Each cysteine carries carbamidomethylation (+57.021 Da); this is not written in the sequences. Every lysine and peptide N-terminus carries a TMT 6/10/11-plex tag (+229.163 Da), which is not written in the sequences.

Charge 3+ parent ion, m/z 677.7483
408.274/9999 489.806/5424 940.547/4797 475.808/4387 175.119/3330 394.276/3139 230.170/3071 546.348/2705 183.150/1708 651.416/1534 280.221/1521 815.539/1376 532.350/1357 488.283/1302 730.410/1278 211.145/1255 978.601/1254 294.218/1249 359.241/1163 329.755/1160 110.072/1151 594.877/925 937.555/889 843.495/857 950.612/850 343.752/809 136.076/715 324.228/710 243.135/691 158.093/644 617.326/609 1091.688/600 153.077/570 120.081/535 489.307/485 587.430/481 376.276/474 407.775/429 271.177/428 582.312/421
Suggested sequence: KVEYIPLLEEALR, almost certain, 99%
Mods: only the fixed ones
Precursor error: +2.4 ppm
Intensity explained: 76%
From protein: Acyl-CoA synthetase short-chain family member 3, mitochondrial (Acss3, Q14DH7)
Protein positions: 226-238
Organism: Mus musculus
Observed mass: 2030.223 Da
Order taken from the database: A11-L12
Fragment annotation: imm(Y) (136.076), y1-NH3 (158.093), y1 (175.119), int. IP-CO (183.150), int. IP (211.145), intact tag (230.170), int. LE (243.135), y2-NH3 (271.177), b1++ (294.218), int. IPL (324.228), b2++ (343.752), y3 (359.241), b3++ (408.274), y4 (488.283), b4++ (489.806), b5++ (546.348), int. PLLEE (582.312), b1 (587.430), b6++ (594.877), y5 (617.326), b7++ (651.416), y6 (730.410), b3 (815.539), y7 (843.495), y8 (940.547), a4 (950.612), b4 (978.601), b5 (1091.688)

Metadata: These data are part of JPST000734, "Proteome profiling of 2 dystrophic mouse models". Material from Mus musculus was analysed. Sample conditions: strain: C57BL/6 background; material: tibialis anterior muscle; health: mixed: healthy and Duchenne muscular dystrophy models; time: 16 weeks of age; multiplexed genotypes: wild type, mdx, mdx52 (3 mice each); fraction: IEF fraction 69. Proteolysis was carried out with trypsin. Recorded with HCD fragmentation (instrument: Q Exactive).